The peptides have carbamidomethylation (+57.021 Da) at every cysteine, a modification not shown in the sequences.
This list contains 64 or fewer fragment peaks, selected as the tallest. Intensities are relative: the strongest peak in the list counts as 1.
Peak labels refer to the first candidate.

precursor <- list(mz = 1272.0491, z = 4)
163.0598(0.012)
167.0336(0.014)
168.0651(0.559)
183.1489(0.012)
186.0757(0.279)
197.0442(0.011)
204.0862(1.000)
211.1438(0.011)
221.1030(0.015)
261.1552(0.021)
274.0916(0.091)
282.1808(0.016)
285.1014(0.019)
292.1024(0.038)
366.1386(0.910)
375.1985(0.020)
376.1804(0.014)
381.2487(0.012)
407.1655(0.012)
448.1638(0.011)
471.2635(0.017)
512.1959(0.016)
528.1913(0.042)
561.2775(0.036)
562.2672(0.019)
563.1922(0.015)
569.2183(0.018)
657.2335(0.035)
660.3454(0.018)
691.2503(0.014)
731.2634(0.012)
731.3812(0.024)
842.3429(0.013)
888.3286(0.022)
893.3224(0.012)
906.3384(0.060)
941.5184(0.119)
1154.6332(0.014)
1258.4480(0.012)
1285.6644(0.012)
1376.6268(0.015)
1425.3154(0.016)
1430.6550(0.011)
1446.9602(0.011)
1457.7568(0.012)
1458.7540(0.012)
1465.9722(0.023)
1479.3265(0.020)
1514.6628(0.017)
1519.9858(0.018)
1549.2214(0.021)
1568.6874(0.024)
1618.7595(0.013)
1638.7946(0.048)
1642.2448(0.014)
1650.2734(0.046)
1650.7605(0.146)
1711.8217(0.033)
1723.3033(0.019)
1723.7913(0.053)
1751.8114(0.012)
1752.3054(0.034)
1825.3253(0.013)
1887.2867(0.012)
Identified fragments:
y3 +GGK: 261.1552
y4 +N: 375.1985
y5 +W: 561.2775
y6 +V: 660.3454
y7 +A: 731.3812
y9 +PI: 941.5184
y9²⁺: 471.2635
y11 +NV: 1154.6332
y12 +M: 1285.6644
y14 +TA: 1457.7568
b2 +M[Oxidation]H: 285.1014
b3 +Y: 448.1638
b4 +D: 563.1922
b5 +Q: 691.2503
b7 +SQ: 906.3384
b2-CH4SO: 221.1030
b7-CH4SO: 842.3429
b7-H2O: 888.3286
HexNAc-2H2O oxonium: 168.0651
HexNAc-H2O oxonium: 186.0757
HexNAc oxonium: 204.0862
HexHexNAc oxonium: 366.1386
Hex2HexNAc oxonium: 528.1913
Y1²⁺: 1650.2734
Y2²⁺: 1751.8114
int(PI-CO): 183.1489
int(PI): 211.1438
int(PIA): 282.1808
int(VPIA): 381.2487
y14 M+1: 1458.7540
Y2²⁺ M+1: 1752.3054
Peptide candidates: {"M[Oxidation]HYDQSQPPYYNVTAMNVPIAVWNGGK with an N-glycan of about 1988 Da, composition not settled, taking the precursor as the M+1 isotope peak": "90%"}
Neutral mass: 5084.167 Da

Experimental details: Cleaved with trypsin. Frag. method: HCD.